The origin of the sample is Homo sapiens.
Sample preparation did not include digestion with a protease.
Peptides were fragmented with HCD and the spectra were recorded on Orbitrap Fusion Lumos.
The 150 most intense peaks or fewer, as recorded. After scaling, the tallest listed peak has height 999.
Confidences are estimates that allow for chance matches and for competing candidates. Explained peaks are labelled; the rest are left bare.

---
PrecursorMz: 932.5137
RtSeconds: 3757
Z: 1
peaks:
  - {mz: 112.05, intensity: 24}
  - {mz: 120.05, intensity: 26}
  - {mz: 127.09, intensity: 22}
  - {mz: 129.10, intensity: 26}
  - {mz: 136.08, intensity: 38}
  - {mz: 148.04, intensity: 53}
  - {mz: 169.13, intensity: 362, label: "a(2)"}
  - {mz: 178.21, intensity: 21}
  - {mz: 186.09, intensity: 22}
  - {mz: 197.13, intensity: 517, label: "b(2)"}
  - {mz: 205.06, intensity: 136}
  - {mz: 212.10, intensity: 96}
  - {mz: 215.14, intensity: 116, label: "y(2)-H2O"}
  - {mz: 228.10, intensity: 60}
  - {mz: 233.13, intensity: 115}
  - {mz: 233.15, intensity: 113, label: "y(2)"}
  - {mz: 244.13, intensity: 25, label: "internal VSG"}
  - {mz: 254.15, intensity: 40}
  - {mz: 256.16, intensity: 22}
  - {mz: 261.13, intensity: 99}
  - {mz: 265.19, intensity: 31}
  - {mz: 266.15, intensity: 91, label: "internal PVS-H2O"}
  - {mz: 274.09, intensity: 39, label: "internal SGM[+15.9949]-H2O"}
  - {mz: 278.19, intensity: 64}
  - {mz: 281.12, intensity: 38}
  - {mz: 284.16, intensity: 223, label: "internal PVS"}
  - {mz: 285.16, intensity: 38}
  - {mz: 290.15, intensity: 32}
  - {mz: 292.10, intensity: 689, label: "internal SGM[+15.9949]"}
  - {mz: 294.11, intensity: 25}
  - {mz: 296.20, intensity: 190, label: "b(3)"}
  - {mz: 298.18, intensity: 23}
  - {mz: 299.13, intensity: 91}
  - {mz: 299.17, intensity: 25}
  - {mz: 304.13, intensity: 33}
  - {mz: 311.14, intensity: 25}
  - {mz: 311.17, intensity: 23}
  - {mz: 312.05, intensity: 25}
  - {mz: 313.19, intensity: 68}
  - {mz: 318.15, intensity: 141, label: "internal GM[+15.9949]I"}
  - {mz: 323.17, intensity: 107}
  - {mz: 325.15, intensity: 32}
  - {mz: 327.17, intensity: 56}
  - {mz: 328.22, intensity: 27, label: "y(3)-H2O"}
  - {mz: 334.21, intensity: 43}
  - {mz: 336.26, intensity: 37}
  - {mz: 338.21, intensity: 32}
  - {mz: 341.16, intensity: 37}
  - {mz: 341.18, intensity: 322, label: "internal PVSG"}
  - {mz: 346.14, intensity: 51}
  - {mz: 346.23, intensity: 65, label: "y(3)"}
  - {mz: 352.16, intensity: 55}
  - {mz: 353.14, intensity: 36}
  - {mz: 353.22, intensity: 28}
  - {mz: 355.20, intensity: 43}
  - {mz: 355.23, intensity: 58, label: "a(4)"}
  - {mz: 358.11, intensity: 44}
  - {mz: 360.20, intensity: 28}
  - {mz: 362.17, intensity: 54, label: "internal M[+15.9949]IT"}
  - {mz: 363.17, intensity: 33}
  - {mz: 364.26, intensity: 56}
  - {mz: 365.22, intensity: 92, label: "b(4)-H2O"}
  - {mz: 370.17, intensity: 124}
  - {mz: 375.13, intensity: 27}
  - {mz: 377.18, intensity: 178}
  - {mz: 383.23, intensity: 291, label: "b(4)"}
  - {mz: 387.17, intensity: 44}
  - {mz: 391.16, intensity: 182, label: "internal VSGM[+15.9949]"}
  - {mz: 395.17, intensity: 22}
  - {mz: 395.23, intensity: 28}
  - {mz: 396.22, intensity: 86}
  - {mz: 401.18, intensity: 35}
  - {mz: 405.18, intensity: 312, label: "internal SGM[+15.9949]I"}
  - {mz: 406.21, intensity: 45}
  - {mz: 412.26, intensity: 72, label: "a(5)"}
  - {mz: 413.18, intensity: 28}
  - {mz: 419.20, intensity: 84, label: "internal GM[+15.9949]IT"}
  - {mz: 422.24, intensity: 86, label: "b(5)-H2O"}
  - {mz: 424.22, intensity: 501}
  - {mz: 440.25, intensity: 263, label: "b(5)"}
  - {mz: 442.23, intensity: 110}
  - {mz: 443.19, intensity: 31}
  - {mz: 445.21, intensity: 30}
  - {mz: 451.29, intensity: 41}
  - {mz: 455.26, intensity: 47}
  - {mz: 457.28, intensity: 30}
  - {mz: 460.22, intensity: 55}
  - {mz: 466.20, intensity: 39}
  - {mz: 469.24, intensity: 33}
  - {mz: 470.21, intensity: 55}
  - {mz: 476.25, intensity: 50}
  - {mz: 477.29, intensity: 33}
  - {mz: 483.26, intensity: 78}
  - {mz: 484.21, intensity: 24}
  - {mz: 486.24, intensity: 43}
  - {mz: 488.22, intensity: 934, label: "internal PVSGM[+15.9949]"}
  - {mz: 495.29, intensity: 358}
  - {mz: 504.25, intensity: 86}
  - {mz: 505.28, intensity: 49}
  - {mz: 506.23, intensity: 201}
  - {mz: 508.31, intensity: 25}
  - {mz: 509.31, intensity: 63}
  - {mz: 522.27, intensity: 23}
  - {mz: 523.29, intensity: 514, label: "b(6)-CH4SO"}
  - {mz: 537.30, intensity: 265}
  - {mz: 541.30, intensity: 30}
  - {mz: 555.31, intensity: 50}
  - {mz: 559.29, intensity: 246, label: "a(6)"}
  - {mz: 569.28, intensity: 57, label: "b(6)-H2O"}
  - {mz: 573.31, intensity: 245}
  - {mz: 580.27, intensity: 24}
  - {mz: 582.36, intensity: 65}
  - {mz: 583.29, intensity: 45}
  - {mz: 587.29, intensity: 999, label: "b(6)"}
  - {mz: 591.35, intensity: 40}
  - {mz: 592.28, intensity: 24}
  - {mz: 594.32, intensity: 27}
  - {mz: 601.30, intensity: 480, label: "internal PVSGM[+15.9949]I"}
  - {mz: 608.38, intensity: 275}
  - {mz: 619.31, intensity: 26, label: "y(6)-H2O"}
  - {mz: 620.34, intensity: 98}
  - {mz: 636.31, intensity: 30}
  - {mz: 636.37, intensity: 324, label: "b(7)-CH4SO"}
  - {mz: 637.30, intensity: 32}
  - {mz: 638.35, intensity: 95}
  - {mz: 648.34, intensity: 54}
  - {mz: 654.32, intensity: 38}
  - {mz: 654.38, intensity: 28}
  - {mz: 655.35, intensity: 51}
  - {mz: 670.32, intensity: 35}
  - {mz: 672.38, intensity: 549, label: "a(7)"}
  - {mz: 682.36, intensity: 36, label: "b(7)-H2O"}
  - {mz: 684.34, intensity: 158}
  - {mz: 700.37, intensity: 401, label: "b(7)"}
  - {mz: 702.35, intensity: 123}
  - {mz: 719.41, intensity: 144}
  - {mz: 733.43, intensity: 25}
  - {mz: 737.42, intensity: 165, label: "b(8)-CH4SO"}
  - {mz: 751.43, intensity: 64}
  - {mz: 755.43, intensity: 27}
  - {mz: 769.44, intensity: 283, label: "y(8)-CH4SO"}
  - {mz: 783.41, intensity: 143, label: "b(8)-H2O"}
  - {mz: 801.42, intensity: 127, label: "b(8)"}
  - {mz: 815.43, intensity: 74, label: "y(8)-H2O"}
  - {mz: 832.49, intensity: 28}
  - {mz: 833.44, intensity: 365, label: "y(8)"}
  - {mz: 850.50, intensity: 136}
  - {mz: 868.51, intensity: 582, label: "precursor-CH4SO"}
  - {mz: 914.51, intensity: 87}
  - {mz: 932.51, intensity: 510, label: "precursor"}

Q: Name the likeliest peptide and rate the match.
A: VPVSGM[+15.9949]ITI
P(correct): 0.99

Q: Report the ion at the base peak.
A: The identity of the m/z 587.29 peak is b(6): the first 6 residues (VPVSGM), charge 1+.

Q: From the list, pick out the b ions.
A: b2, b3, b4, b5, b6, b7 and b8.

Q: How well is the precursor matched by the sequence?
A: A theoretical m/z of 932.5121 puts the error at +1.7 ppm.

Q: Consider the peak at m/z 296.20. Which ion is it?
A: The m/z 296.20 peak is b(3), meaning the first 3 residues (VPV), charge 1+.